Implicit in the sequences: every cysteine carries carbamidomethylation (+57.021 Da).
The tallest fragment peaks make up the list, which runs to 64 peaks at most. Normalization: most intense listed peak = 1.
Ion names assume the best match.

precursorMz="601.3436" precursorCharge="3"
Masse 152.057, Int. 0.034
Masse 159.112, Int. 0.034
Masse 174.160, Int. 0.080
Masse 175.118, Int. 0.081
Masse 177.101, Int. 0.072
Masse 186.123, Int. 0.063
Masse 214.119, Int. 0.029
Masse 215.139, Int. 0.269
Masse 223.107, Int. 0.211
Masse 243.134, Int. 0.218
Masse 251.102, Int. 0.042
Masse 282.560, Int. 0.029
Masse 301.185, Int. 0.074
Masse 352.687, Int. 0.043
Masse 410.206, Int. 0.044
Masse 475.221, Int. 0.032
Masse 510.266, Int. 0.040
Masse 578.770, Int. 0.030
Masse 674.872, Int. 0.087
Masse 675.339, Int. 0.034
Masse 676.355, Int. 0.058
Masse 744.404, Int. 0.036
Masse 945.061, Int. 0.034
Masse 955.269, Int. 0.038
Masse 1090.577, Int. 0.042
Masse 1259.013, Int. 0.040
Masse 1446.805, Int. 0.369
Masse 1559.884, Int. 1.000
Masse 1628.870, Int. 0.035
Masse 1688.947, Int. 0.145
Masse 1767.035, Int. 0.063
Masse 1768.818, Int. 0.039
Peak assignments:
| m/z | ion |
|---|---|
| 175.118 | y1 |
| 510.266 | y4 |
| 1090.577 | y9 |
| 1446.805 | y12 |
| 1559.884 | y13 |
| 1688.947 | y14 |
| 243.134 | b2 |
| 215.139 | a2 |
Rank 1: IEIVTRPQLIEAYTR
Posterior probability: 90%
Competing matches: -
Modifications: none
Precursor error: -0.5 ppm
Matched intensity: 63%
Backbone bonds with an ion: 6 of 14
Protein's organism: Caenorhabditis elegans

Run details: Biological source: Caenorhabditis elegans. Proteins were proteolysed with trypsin. Which instrument? Q Exactive. These are deconvoluted peaks, so an ion of higher charge, the precursor included, can appear at its 1+ m/z.